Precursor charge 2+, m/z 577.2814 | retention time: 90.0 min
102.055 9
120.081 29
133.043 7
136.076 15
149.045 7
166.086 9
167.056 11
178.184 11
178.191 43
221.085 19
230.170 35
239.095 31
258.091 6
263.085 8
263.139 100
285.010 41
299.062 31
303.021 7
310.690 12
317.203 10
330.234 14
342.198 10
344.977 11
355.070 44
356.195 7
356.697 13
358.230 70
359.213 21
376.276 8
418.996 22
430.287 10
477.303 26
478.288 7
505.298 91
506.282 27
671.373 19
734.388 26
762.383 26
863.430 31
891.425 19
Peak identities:
102.055,imm(E)
120.081,imm(F)
133.043,imm(C(cam))
166.086,y1
230.170,cleaved tag
258.091,internal PC(+57.02)
263.139,y2
330.234,a1
358.230,b1
477.303,a2
505.298,b2
734.388,a4
762.383,b4
863.430,a5
891.425,b5
Candidate peptides:
  (+229.16)-QFPC(+57.02)EPF (good, 95%)
Chemical formula: C51[13C]4H77N10[15N]O14S
Error: +0.5 ppm
Intensity explained: 53%
From protein: Aspartate--tRNA ligase, cytoplasmic (DARS1, P14868)
Location: 331-337
Observed mass: 1152.548 Da
Termini: one end was not made by the enzyme
Order not shown by the fragments: P3-C4

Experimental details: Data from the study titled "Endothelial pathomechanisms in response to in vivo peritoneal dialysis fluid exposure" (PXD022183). Source organism: Homo sapiens. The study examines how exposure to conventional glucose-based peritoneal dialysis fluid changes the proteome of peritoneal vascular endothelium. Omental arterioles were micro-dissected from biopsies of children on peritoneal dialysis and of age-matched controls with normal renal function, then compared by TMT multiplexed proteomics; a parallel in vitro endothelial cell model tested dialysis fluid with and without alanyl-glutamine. The peptides come from proteins digested with trypsin. Instrument: Q Exactive, HCD.